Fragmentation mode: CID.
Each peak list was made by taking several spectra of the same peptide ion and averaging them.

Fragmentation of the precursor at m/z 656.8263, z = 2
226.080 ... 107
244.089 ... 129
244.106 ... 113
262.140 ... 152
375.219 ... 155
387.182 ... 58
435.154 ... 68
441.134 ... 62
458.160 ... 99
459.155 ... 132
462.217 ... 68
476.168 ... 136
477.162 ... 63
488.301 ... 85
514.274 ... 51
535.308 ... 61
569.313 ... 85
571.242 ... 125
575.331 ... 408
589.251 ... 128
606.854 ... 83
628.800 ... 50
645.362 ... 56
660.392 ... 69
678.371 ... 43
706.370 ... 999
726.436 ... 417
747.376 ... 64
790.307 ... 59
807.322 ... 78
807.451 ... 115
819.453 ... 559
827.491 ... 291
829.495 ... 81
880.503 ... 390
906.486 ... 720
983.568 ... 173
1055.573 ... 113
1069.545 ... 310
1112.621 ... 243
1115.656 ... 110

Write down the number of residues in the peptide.
11 residues long.

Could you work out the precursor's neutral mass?
1311.638 Da, the result of (m/z minus 1.00728) times 2.

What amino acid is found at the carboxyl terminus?
K = lysine.

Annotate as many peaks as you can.
262.140 is y2, 375.219 is y3, 488.301 is y4, 575.331 is y5, 706.370 is y6, 819.453 is y7, 906.486 is y8, 1069.545 is y9, 244.089 is b2, 226.080 is b2-H2O, 476.168 is b4-H2O, 589.251 is b5-H2O, 807.322 is b7-H2O

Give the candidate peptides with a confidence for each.
ENYSLMSILDK
Estimated probability: 0.99
Also possible: none found

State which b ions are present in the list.
b2.